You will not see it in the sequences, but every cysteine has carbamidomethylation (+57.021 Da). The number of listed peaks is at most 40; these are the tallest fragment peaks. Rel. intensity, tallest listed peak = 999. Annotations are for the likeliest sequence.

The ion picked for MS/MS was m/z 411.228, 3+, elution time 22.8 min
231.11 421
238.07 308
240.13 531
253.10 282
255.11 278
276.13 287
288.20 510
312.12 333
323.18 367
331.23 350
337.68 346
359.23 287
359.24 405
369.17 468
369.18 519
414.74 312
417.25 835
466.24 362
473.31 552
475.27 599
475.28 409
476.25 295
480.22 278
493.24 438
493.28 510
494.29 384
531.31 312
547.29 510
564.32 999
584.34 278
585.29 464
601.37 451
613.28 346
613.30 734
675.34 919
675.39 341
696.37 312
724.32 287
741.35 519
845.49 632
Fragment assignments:
b5-H2O 613.30
y8 845.49
y5 473.31
b3-H2O 369.18
b6-H2O 741.35
y6 601.37
b4-H2O 466.24
y8-NH3^2 414.74
y6-NH3 584.34
ID: EEKPFQAALAK
How sure: fairly high
PTMs: none
Chemical formula: C56H90N14O17
Backbone bonds with an ion: 3 of 10
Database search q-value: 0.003
Species: Caulobacter vibrioides
Order not shown by the fragments: E1-K3, P4-F5, A7-K11

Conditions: The biological source of the sample is Caulobacter vibrioides NA1000. Experimental condition: strain: NA1000; medium: PYE. Enzymatic digestion was performed using trypsin. Data were collected on timsTOF Pro.